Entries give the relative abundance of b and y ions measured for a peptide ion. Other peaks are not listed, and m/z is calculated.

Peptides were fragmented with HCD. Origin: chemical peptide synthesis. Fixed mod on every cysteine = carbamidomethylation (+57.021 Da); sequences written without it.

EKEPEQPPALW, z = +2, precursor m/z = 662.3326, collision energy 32
205.097,75% y1
258.145,3% b2
318.181,30% y2
387.187,14% b3
419.701,4% b7++
468.227,3% b8++
486.271,9% y4
503.746,5% b9++
560.288,4% b10++
583.324,100% y5
613.283,4% b5
741.341,29% b6
838.394,4% b7
1006.484,24% b9
1119.568,21% b10

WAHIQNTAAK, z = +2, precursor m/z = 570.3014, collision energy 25
147.113,5% y1
218.150,5% y2
258.124,4% b2
289.187,2% y3
390.235,1% y4
395.183,15% b3
426.212,1% b7++
441.743,100% y8++
477.262,15% y9++
504.278,3% y5
508.267,5% b4
632.336,14% y6
636.325,2% b5
745.420,17% y7
851.416,1% b7
882.479,10% y8
922.453,3% b8
953.516,3% y9
993.490,5% b9

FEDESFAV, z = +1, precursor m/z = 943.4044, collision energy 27
189.123,16% y2
277.118,62% b2
392.145,100% b3
521.188,52% b4
608.220,65% b5
755.288,25% b6
826.325,18% b7

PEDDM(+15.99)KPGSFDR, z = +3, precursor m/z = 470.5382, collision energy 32
175.119,17% y1
227.103,12% b2
339.664,19% y6++
342.130,7% b3
403.711,1% y7++
437.214,2% y3
457.157,12% b4
477.229,6% y8++
524.246,7% y4
534.743,2% y9++
581.268,21% y5
592.256,5% y10++
656.777,7% y11++
678.321,100% y6
806.416,4% y7

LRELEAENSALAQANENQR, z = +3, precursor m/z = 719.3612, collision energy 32
175.119,12% y1
270.192,3% b2
303.178,8% y2
330.657,1% y5++
356.703,1% b6++
399.235,3% b3
417.220,26% y3
430.204,5% y7++
465.723,4% y8++
478.246,11% b8++
512.319,6% b4
521.762,36% b9++
522.265,20% y9++
546.263,17% y4
557.280,11% b10++
557.784,7% y10++
613.822,6% b11++
641.362,22% b5
649.341,3% b12++
660.306,69% y5
712.399,19% b6
731.343,100% y6
748.889,5% b14++
841.441,38% b7
859.402,84% y7
930.439,98% y8
955.484,14% b8
1042.516,13% b9
1043.523,43% y9
1113.553,73% b10
1114.560,44% y10
1201.592,2% y11
1226.638,16% b11
1297.675,14% b12
1425.733,2% b13

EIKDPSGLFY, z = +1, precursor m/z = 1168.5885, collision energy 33
243.134,3% b2
329.150,19% y2
371.229,5% b3
442.234,27% y3
486.256,42% b4
583.309,4% b5
670.341,7% b6
683.340,100% y6
727.362,10% b7
798.367,12% y7
840.446,36% b8
926.462,32% y8
987.515,23% b9
1039.546,5% y9

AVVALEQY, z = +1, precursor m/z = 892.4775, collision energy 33
171.113,42% b2
182.081,14% y1
270.181,98% b3
310.140,21% y2
341.218,100% b4
439.182,4% y3
454.302,23% b5
552.266,2% y4
583.345,11% b6
623.304,1% y5
711.404,1% b7

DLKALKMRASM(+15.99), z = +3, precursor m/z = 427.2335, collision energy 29
166.053,19% y1
229.118,11% b2
253.085,5% y2
306.136,4% y5++
324.122,2% y3
335.218,1% b6++
357.213,4% b3
370.183,14% y6++
400.739,2% b7++
426.725,10% y7++
428.250,18% b4
462.244,47% y8++
478.789,4% b8++
480.223,11% y4
514.308,4% b9++
526.291,100% y9++
541.334,9% b5
557.824,12% b10++
582.833,8% y10++
611.264,30% y5
669.429,1% b6
739.359,7% y6
852.443,3% y7
923.480,3% y8

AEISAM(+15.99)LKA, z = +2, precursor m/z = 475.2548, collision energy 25
201.087,83% b2
218.150,5% y2
314.171,11% b3
318.673,2% y6++
331.234,3% y3
375.215,30% y7++
401.203,4% b4
430.731,4% b8++
439.736,2% y8++
478.269,4% y4
549.307,16% y5
619.276,2% b6
636.339,84% y6
732.360,2% b7
749.423,100% y7
860.455,3% b8
878.465,3% y8

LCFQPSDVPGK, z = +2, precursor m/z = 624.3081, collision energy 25
147.113,1% y1
204.134,4% y2
274.122,71% b2
301.187,62% y3
400.255,10% y4
421.190,15% b3
487.751,2% y9++
549.249,19% b4
567.766,13% y10++
699.367,100% y7
827.426,14% y8
848.361,3% b7
947.429,17% b8
974.494,75% y9
1134.525,4% y10

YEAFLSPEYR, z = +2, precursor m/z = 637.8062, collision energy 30
175.119,7% y1
293.113,74% b2
338.182,13% y2
364.150,47% b3
511.219,6% b4
564.278,38% y4
651.310,80% y5
764.394,67% y6
911.462,51% y7
982.499,100% y8
1111.542,10% y9